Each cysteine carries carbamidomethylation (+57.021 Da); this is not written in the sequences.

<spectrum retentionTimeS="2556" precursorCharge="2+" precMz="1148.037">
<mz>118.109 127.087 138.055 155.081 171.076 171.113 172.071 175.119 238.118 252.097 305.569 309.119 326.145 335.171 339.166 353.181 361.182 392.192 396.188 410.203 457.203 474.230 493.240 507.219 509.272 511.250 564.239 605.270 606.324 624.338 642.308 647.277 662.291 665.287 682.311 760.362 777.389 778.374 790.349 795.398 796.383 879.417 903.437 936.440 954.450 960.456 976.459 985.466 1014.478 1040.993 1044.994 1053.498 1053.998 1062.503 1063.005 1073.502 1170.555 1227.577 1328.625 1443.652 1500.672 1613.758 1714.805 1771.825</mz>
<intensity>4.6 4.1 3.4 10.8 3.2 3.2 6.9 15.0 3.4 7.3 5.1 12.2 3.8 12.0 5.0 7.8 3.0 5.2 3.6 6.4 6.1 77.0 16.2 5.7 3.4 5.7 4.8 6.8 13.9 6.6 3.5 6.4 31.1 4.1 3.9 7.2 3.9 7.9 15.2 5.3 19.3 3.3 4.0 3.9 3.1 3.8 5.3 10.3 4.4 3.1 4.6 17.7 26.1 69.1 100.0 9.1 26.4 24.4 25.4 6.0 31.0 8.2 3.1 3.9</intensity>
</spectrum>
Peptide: GNPGPTGTIGDTGPP[Oxidation]GLQGMP[Oxidation]GER, high
Theoretical neutral mass: 2294.0597 Da
Source protein: Collagen alpha-2(V) chain (Col5a2, Q3U962)
Location: 742-765
Organism: Mus musculus
Assignments:
m/z 1063.005: y22++ 13C
m/z 474.230: y4
m/z 1062.503: y22++
m/z 662.291: y6
m/z 1500.672: y15
m/z 1170.555: y11
m/z 1053.998: y22-NH3++
m/z 1328.625: y13
m/z 1227.577: y12
m/z 1053.498: y22-H2O++
m/z 790.349: y7
m/z 175.119: y1
m/z 309.119: b4-NH3
m/z 155.081: int PG
m/z 985.466: y20++
m/z 1073.502: y10
m/z 1613.758: y16
m/z 778.374: b9-NH3
m/z 353.181: int PGPT
m/z 252.097: b3-NH3
m/z 172.071: b2
m/z 605.270: y5
m/z 410.203: int PGPTG
m/z 457.203: y4-NH3
m/z 1443.652: y14
m/z 507.219: b6-NH3
m/z 511.250: int PGPTGT
m/z 795.398: b9
m/z 976.459: y20-H2O++
m/z 564.239: b7-NH3
m/z 665.287: b8-NH3
m/z 127.087: int PG-CO
m/z 903.437: y8
m/z 777.389: b9-H2O
m/z 1771.825: y18
m/z 682.311: b8
m/z 960.456: y9
m/z 326.145: b4
m/z 509.272: int PP[Oxidation]GLQ
m/z 171.076: int P[Oxidation]G
m/z 171.113: int IG
m/z 1714.805: y17
m/z 361.182: y3

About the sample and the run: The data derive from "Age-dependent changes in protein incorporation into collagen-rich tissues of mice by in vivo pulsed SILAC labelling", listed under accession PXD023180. This one is from Mus musculus. Bone/cartilage: DTT/IAA, 4 M GuHCl, trypsin; plasma and cryomilled skin: urea/SDS extraction, methanol/chloroform precipitation, trypsin; C18 SPE. Nano-LC (50 cm EASY-Spray, 60 min gradient) on Orbitrap Fusion Lumos or Q Exactive HF. Recorded for this sample: treatment: pulsed SILAC heavy lysine diet. Digestion: trypsin. Fragmented by HCD.